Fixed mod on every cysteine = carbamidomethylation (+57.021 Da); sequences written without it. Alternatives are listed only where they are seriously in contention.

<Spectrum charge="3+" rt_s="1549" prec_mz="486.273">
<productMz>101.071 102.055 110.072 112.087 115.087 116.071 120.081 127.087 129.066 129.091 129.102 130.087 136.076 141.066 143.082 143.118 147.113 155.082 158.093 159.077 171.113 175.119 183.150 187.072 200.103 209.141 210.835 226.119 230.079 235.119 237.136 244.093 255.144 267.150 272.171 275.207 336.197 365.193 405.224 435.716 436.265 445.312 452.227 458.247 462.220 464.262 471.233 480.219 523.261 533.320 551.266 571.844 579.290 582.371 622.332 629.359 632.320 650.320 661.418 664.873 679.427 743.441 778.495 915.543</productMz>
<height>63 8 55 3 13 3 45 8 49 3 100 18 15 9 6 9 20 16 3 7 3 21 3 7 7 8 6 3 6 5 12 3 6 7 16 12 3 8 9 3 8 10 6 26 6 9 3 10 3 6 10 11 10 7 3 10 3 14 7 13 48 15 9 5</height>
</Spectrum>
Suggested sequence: GAADGGLHVPHGIKK 0.99
Modifications: none; Elemental formula: C64H105N21O18; Calculated mass: 1455.7946 Da; Intensity explained: 56%; Cleavages seen: 10 of 14; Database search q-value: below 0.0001; Protein: Ribosomal protein L5, putative (BN1205_011140, B9PV52); Measured neutral mass: 1455.797 Da; Residues the ladder does not order: G1-A2, G5-L7, G12-I13
Fragment matches:
- y1-H2O+, 129.102
- a2+, 101.071
- imm. H, 110.072
- b2+, 129.066
- y6+, 679.427
- y1+, 147.113
- y1-NH3+, 130.087
- y13++, 664.873
- y2+, 275.207
- y11++, 571.844
- y4+, 445.312
- y12++, 629.359
- y7+, 778.495
- int. PHGI, 405.224
- int. GGLH, 365.193
- int. HGIK, 436.265
- y5+, 582.371
- b3+, 200.103
- int. PHGIK, 533.320
- int. DGG, 230.079
- y8+, 915.543
- int. ADG, 244.093

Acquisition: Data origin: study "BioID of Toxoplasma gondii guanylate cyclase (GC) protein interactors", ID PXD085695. The biological material was derived from Toxoplasma gondii RH. Sample details: strain: RH; material: tachyzoites (purified from human foreskin fibroblasts); treatment: biotin 160 µM; time: 18 h; medium: D10 medium on human foreskin fibroblasts; extract: streptavidin pull-down of biotinylated proteins, on-bead trypsin digest. Digestion of the proteins employed trypsin. Instrument used: Q Exactive.